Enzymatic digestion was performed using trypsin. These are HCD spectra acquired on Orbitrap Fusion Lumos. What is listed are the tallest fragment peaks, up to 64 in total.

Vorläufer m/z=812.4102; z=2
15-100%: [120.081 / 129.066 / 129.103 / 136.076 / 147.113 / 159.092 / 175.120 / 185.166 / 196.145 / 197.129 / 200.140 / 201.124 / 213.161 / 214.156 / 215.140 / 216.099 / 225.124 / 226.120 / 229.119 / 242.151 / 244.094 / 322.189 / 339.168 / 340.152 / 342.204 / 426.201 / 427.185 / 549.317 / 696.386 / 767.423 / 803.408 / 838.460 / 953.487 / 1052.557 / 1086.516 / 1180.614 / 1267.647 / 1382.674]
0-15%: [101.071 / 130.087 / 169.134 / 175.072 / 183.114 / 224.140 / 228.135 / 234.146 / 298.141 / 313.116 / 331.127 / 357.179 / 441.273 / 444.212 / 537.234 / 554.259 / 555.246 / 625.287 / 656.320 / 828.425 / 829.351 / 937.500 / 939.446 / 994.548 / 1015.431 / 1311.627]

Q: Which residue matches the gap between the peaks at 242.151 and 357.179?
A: The separation is 115.028, consistent with aspartate (D) at residue mass 115.027.

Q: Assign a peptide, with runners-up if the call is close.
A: QIDSQVDAAFNIFR [0.99]

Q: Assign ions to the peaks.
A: 175.120: y1+ +R, 322.189: y2+ +F, 549.317: y4+ +NI, 696.386: y5+ +F, 767.423: y6+ +A, 838.460: y7+ +A, 953.487: y8+ +D, 1052.557: y9+ +V, 1180.614: y10+ +Q, 1267.647: y11+ +S, 1382.674: y12+ +D, 242.151: b2+ +QI, 357.179: b3+ +D, 444.212: b4+ +S, 224.140: b2-H2O+, 225.124: b2-NH3+, 339.168: b3-H2O+, 340.152: b3-NH3+, 426.201: b4-H2O+, 427.185: b4-NH3+, 554.259: b5-H2O+, 555.246: b5-NH3+, 101.071: a1+, 214.156: a2+, 803.408: precursor-H2O++, 200.140: QV-CO internal, 201.124: ID-CO internal, 216.099: SQ internal, 228.135: QV internal, 229.119: ID internal, 313.116: DSQ-H2O internal, 331.127: DSQ internal, 120.081: imm F

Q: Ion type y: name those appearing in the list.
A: y1, y2, y4, y5, y6, y7, y8, y9, y10, y11 and y12.